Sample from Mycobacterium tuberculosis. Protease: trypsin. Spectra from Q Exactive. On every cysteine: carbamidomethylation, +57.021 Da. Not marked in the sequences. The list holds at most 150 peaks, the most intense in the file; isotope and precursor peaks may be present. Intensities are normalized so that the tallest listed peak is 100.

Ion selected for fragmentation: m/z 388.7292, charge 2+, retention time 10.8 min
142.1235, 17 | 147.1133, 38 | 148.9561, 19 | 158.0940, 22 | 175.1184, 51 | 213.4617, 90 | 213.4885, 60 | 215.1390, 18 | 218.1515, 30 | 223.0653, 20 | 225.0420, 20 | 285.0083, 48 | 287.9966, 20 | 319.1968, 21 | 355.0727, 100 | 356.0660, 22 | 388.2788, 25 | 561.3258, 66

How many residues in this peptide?
Number of residues: 7.

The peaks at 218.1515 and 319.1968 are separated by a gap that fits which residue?
Gap of 101.0453 observed, consistent with residue mass 101.0477 for threonine (T).

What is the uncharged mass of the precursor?
Taking the proton mass 1.00728 off the m/z and then multiplying by 2 gives 775.444 Da.

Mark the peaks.
147.1133: y1 | 218.1515: y2 | 319.1968: y3 | 561.3258: y5

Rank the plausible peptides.
  SKELTAK [95%]